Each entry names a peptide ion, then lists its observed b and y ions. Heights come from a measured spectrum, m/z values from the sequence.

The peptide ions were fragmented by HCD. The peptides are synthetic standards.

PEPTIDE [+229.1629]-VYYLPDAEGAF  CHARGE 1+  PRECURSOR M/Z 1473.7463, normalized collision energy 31
-----
329.239;23 <b1>,
492.302;45 <b2>,
655.365;100 <b3>,
706.304;9 <y7>,
768.449;67 <b4>,
819.388;2 <y8>,
980.529;18 <b6>,
1051.566;5 <b7>,
1180.609;5 <b8>,
1237.630;3 <b9>,
1308.667;3 <b10>
-----

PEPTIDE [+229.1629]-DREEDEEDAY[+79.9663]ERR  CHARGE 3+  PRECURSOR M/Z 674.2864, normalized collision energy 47
-----
166.114;8 <y2++>,
175.119;100 <y1>,
230.635;3 <y3++>,
251.153;20 <b2++>,
315.674;8 <b3++>,
331.220;7 <y2>,
345.197;27 <b1>,
352.150;2 <y4++>,
380.195;27 <b4++>,
387.668;17 <y5++>,
437.709;82 <b5++>,
445.182;3 <y6++>,
460.263;3 <y3>,
501.298;4 <b2>,
502.230;15 <b6++>,
566.751;11 <b7++>,
624.265;60 <b8++>,
659.783;13 <b9++>,
703.292;4 <y4>,
759.383;5 <b4>,
774.329;7 <y5>,
874.410;11 <b5>,
889.356;3 <y6>,
1018.399;2 <y7>,
1132.496;2 <b7>,
1247.522;7 <b8>
-----

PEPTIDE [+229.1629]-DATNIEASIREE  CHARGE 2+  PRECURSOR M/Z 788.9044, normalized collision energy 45
-----
148.060;4 <y1>,
277.103;2 <y2>,
345.197;90 <b1>,
416.234;30 <b2>,
433.204;11 <y3>,
517.282;29 <b3>,
546.288;6 <y4>,
631.325;100 <b4>,
633.320;6 <y5>,
704.357;19 <y6>,
744.409;23 <b5>,
833.400;4 <y7>,
873.452;18 <b6>,
944.489;5 <b7>,
946.484;3 <y8>,
1031.521;3 <b8>,
1161.575;3 <y10>,
1232.612;8 <y11>
-----

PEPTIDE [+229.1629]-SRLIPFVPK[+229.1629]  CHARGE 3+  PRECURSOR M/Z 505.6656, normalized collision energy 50
-----
237.155;100 <b2++>,
293.697;13 <b3++>,
317.202;20 <b1>,
350.239;8 <b4++>,
376.276;58 <y1>,
398.766;18 <b5++>,
472.300;8 <b6++>,
473.328;96 <y2>,
570.361;17 <b8++>,
572.397;4 <y3>,
586.387;11 <b3>,
699.471;8 <b4>,
796.524;3 <b5>,
943.593;6 <b6>
-----

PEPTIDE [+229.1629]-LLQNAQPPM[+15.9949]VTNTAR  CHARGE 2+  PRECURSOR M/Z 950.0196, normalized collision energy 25
-----
175.119;5 <y1>,
343.254;20 <b1>,
456.338;20 <b2>,
562.294;5 <y5>,
584.397;15 <b3>,
698.440;10 <b4>,
769.477;15 <b5>,
897.536;100 <b6>,
1002.504;75 <y9>,
1130.562;10 <y10>,
1315.642;10 <y12>,
1443.701;10 <y13>,
1556.785;10 <y14>
-----

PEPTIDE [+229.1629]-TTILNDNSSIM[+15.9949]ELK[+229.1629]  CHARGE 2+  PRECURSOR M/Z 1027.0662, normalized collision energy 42
-----
331.218;59 <b1>,
376.276;61 <y1>,
432.266;100 <b2>,
489.360;30 <y2>,
545.350;52 <b3>,
618.402;12 <y3>,
658.434;22 <b4>,
772.477;8 <b5>,
887.504;18 <b6>,
1001.547;5 <b7>,
1088.578;4 <b8>,
1175.611;4 <b9>,
1288.695;1 <b10>
-----

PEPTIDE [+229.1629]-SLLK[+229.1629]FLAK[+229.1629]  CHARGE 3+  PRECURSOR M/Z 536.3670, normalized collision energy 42
-----
317.202;75 <b1>,
376.276;88 <y1>,
430.286;77 <b2>,
447.313;100 <y2>,
450.818;64 <b4++>,
524.352;59 <b5++>,
532.865;39 <y5++>,
543.370;65 <b3>,
560.397;90 <y3>,
580.894;50 <b6++>,
589.407;42 <y6++>,
616.413;24 <b7++>,
645.949;25 <y7++>,
707.465;83 <y4>,
900.628;8 <b4>,
1047.697;9 <b5>,
1064.723;5 <y5>,
1160.781;4 <b6>
-----

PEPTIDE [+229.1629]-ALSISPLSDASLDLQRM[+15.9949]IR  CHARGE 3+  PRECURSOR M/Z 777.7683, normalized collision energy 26
-----
175.119;44 <y1>,
301.207;33 <b1>,
414.291;33 <b2>,
416.745;78 <y6++>,
501.323;33 <b3>,
609.835;89 <y10++>,
614.407;44 <b4>,
701.440;100 <b5>,
859.449;11 <y15++>,
911.576;22 <b7>,
949.033;11 <b16++>,
959.507;22 <y17++>,
1016.049;22 <y18++>,
1079.093;11 <b18++>,
1113.635;56 <b9>,
1499.815;33 <b13>
-----

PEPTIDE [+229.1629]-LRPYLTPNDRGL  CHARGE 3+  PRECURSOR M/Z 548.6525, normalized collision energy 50
-----
132.102;26 <y1>,
189.123;13 <y2>,
250.181;18 <b2++>,
298.708;5 <b3++>,
336.177;5 <y6++>,
343.254;74 <b1>,
345.224;100 <y3>,
380.239;34 <b4++>,
436.781;21 <b5++>,
460.251;13 <y4>,
487.305;29 <b6++>,
499.355;11 <b2>,
535.832;3 <b7++>,
574.294;29 <y5>,
592.853;5 <b8++>,
650.367;8 <b9++>,
671.347;58 <y6>,
759.471;8 <b4>,
772.395;16 <y7>,
872.556;5 <b5>,
885.479;8 <y8>,
1048.542;3 <y9>,
1145.595;11 <y10>
-----